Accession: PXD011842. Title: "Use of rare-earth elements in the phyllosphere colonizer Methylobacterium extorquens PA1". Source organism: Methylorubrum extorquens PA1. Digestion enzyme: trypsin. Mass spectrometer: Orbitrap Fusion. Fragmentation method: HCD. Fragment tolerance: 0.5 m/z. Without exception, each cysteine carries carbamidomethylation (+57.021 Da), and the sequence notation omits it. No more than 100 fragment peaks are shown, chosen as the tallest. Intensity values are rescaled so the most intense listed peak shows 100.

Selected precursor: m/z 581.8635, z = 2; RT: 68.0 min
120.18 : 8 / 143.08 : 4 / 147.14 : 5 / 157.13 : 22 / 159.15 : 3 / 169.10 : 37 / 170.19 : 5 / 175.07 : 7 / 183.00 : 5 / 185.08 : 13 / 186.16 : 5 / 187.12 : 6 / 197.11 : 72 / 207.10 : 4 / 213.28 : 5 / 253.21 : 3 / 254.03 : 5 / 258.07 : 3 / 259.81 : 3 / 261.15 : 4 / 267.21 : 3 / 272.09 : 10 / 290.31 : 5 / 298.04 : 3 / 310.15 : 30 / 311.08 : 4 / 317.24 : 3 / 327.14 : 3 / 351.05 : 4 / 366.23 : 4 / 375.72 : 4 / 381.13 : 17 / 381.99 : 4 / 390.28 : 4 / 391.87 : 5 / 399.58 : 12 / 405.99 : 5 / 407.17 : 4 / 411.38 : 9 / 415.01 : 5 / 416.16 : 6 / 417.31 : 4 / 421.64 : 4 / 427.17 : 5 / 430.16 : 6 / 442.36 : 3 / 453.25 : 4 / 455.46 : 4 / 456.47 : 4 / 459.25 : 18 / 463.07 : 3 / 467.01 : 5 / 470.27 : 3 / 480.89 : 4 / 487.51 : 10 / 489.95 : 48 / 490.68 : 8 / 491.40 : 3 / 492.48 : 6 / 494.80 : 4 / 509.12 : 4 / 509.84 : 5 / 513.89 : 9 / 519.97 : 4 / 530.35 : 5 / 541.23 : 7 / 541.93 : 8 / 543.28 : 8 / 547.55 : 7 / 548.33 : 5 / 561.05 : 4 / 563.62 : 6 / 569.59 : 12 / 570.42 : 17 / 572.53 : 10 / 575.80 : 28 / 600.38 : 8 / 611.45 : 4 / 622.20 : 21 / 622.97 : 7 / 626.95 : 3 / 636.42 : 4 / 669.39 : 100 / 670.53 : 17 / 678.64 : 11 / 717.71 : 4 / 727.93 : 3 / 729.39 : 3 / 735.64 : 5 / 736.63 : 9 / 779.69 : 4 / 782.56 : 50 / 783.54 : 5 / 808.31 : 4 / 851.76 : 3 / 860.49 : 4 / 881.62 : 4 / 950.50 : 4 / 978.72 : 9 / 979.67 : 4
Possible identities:
* ALPVLPLPSGAK (very high, 99%)
Modified residues: none | Elemental formula: C55H95N13O14 | Theoretical neutral mass: 1161.7121 Da | Precursor error: +0.3 ppm | Share of listed intensity explained: 34% | Taxon: Methylorubrum extorquens
Ion assignments: 147.14 y1 | 459.25 y5 | 572.53 y6 | 669.39 y7 | 782.56 y8 | 881.62 y9 | 978.72 y10 | 489.95 y10++ | 185.08 b2 | 381.13 b4 | 157.13 a2 | 381.99 b4 13C | 670.53 y7 13C | 979.67 y10 13C